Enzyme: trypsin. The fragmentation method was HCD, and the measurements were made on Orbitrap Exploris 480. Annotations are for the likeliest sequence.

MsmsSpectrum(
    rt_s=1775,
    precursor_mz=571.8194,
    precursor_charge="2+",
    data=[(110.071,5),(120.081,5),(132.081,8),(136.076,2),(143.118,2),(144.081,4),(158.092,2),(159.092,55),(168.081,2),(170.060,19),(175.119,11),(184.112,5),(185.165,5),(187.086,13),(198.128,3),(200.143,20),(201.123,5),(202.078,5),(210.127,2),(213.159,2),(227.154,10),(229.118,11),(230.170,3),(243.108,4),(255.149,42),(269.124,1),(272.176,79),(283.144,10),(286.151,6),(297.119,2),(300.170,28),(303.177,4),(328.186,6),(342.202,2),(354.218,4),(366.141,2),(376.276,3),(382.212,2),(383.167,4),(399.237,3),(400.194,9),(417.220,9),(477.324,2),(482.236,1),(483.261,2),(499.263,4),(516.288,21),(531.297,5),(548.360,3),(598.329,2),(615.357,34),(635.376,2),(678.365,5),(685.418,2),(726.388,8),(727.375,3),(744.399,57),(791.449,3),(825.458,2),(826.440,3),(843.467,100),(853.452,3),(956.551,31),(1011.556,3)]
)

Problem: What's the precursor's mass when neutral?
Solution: M = (m/z − 1.00728) × 2 = 1141.624 Da.

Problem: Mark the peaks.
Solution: y1 at 175.119, y2 at 303.177, y3 at 417.220, y4 at 516.288, y5 at 615.357, y6 at 744.399, y7 at 843.467, y8 at 956.551, b2 at 300.170, b3 at 399.237, y1-NH3 at 158.092, y2-NH3 at 286.151, y3-NH3 at 400.194, y4-NH3 at 499.263, y5-NH3 at 598.329, y6-H2O at 726.388, y6-NH3 at 727.375, y7-H2O at 825.458, y7-NH3 at 826.440, a2 at 272.176, int LV-CO at 185.165, int VE-CO at 201.123, int LV at 213.159, int VE at 229.118, int NQ at 243.108, int VEV at 328.186, int LVE at 342.202, W immonium at 159.092

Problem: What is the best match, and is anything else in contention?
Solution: WLVEVVNQR
Estimated probability: 99%

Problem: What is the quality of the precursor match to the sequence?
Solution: The m/z calculates to 571.8195, so the error is -0.1 ppm.